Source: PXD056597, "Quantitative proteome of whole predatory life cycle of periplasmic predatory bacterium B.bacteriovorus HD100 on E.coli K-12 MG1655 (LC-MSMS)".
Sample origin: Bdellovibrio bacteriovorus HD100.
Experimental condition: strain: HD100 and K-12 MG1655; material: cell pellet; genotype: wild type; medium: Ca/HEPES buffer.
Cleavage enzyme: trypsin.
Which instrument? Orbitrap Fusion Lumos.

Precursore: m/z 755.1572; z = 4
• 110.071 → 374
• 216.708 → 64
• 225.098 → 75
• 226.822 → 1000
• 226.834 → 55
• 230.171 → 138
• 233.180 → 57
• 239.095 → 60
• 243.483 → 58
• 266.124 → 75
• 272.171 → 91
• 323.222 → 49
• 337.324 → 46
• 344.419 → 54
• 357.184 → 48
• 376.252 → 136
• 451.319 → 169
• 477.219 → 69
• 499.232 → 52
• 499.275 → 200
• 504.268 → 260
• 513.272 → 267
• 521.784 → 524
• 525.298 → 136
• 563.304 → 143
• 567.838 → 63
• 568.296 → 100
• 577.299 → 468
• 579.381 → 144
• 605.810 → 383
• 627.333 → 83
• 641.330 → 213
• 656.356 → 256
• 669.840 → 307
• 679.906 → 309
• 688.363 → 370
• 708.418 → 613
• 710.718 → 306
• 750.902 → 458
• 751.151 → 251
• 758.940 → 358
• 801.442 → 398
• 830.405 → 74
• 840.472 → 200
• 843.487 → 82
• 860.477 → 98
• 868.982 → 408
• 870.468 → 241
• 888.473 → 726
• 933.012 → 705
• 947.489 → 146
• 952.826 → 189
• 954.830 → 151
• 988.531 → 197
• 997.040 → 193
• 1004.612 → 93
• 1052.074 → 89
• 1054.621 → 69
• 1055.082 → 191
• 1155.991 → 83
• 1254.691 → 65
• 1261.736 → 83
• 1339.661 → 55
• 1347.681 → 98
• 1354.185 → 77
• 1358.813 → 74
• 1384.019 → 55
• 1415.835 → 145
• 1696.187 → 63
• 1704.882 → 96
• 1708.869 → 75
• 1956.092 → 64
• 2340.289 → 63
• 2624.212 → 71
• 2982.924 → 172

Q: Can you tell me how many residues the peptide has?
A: The peptide is 23 residues long.

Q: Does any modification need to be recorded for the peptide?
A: Yes, record a TMTpro tag on the N-terminus and a TMTpro tag on K21.

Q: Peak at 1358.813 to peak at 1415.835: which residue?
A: Gap: 57.022 | Match: glycine (G) | Residue mass: 57.021

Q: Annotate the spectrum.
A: 110.071 is imm(H), 225.098 is internal-SH, 266.124 is internal-HQ, 272.171 is y2, 504.268 is b6-H2O^2+, 513.272 is b6^2+, 525.298 is b2, 568.296 is b7-H2O^2+, 577.299 is b7^2+, 605.810 is b8^2+, 641.330 is b9^2+, 669.840 is b10^2+, 679.906 is y10^2+, 688.363 is b3, 708.418 is y11^2+, 710.718 is y18^3+, 750.902 is parent-NH3^4+, 751.151 is parent-NH3^4+ iso1, 758.940 is y12^2+, 801.442 is b4, 830.405 is b13^2+, 840.472 is y13^2+, 860.477 is y14-NH3^2+, 868.982 is y14^2+, 870.468 is b5-H2O, 888.473 is b5, 933.012 is y16^2+, 988.531 is y17-NH3^2+, 997.040 is y17^2+, 1004.612 is y6, 1358.813 is y10, 1415.835 is y11

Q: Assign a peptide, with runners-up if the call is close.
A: [TMTpro]-YGYLSHQGAGYTGPGSLTAQK[TMTpro]PR
Posterior probability: 0.99